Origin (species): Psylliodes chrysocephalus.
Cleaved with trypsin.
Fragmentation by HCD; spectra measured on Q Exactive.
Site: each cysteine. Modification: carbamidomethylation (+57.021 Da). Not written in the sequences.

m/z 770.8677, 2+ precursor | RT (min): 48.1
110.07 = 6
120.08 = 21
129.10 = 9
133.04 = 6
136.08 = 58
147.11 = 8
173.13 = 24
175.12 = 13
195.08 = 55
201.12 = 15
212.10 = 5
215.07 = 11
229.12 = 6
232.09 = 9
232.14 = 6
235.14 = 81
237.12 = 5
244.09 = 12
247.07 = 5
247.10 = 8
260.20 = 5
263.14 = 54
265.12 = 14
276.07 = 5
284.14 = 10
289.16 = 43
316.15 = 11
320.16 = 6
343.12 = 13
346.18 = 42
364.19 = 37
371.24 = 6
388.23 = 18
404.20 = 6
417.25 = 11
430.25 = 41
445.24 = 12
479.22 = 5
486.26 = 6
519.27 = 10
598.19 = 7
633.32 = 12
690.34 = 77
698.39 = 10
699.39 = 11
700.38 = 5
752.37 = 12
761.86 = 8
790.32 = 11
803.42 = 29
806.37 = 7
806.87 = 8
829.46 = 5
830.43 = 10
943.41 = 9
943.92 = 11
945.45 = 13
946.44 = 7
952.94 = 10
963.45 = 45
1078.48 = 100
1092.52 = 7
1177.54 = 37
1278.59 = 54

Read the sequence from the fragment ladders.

Given a precursor m/z of 770.8677 and a charge of 2+, the neutral mass equals 1539.721 Da.

From the C-terminus, the y series, with water plus one proton (19.018) as its origin:
y1 175.12: +156.10 = R
y2 232.14: +57.02 = G
y3 289.16: +57.02 = G
y4 388.23: +99.07 = V
y5 519.27: +131.04 = M
y6 633.32: +114.05 = N
y7 690.34: +57.02 = G
y8 803.42: +113.08 = L/I
y9 963.45: +160.03 = C(+57.02)
y10 1078.48: +115.03 = D
y11 1177.54: +99.06 = V
y12 1278.59: +101.05 = T
MH+ - last y ion: 262.14 = possibly V + Y (order not shown)

b series | from N-terminus | start H+ (1.007):
b2 263.14: +262.13 = possibly V + Y (order not shown)
b3 364.19: +101.05 = T

Reading, N- to C-terminus: (262.13 Da)TVDCLGNMVGGR (unresolved stretches are given as masses). Any L could be I.

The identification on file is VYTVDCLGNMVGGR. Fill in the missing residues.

- VY: calculated 262.132, observed 262.13
Total: 1539.717 Da calculated, 1539.721 Da from the precursor.

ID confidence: 99%
Peak identities: 175.12: y1 +R, 232.14: y2 +G, 289.16: y3 +G, 388.23: y4 +V, 519.27: y5 +M, 633.32: y6 +N, 690.34: y7 +G, 803.42: y8 +L, 963.45: y9 +C, 1078.48: y10 +D, 1177.54: y11 +V, 1278.59: y12 +T, 263.14: b2 +VY, 364.19: b3 +T, 346.18: b3-H2O, 445.24: b4-H2O, 235.14: a2, 761.86: precursor-H2O(2+), 173.13: int(TV-CO), 201.12: int(TV), 237.12: int(YT-CO), 265.12: int(YT), 276.07: int(DC), 316.15: int(TVD), 479.22: int(YTVD), 133.04: imm C(cam), 136.08: imm Y